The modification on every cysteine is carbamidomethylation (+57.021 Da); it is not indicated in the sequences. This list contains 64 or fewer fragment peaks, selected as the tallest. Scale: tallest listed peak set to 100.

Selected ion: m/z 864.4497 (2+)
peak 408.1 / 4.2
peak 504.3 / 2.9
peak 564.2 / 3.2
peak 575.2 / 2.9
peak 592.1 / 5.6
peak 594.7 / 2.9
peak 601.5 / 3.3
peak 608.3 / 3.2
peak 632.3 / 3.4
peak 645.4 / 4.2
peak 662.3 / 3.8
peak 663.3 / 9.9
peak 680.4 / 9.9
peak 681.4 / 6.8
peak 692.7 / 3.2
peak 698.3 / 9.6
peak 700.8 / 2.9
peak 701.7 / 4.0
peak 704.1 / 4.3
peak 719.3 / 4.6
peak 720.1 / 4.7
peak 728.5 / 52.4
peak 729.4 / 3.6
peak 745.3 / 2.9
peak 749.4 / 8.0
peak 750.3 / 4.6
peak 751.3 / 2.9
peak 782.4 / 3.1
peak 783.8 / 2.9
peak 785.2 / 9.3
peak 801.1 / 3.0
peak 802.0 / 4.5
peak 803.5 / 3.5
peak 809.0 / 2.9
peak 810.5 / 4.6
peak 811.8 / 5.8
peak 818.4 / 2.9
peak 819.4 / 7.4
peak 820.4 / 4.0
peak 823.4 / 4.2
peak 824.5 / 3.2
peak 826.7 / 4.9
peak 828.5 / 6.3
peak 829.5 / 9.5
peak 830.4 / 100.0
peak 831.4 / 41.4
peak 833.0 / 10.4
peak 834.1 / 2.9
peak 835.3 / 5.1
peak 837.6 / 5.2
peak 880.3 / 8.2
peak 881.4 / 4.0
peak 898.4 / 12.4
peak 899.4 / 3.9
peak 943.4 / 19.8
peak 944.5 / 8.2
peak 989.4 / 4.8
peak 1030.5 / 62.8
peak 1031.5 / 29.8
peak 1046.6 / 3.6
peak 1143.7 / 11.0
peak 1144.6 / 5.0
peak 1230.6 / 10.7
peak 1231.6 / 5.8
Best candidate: ASNPQSISLPTGATVER
Reliability: 0.99
Chemical formula: C72H122N22O27; Monoisotopic mass: 1726.8850 Da; Error: -0.1 ppm; Residues whose order the peaks leave open: A1-N3, P4-Q5, P10-T11, T14-R17
Peak identities: {"504.3": "y_4", "575.2": "y_5", "632.3": "y_6", "698.3": "b_7", "728.5": "y_14^2", "785.2": "b_8", "830.4": "y_8", "831.4": "y_8 13C", "880.3": "b_9-H2O", "898.4": "b_9", "899.4": "b_9 13C", "943.4": "y_9", "944.5": "y_9 13C", "1030.5": "y_10", "1031.5": "y_10 13C", "1143.7": "y_11", "1144.6": "y_11 13C", "1230.6": "y_12", "1231.6": "y_12 13C"}

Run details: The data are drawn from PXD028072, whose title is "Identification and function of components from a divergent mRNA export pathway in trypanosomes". Sample organism: Trypanosoma cruzi Dm28c. Recorded for this sample: strain: Dm28c; genotype: wild type. The proteins were cleaved with trypsin. The mass spectrometer was LTQ Orbitrap XL ETD. Fragment tolerance: 0.5 m/z.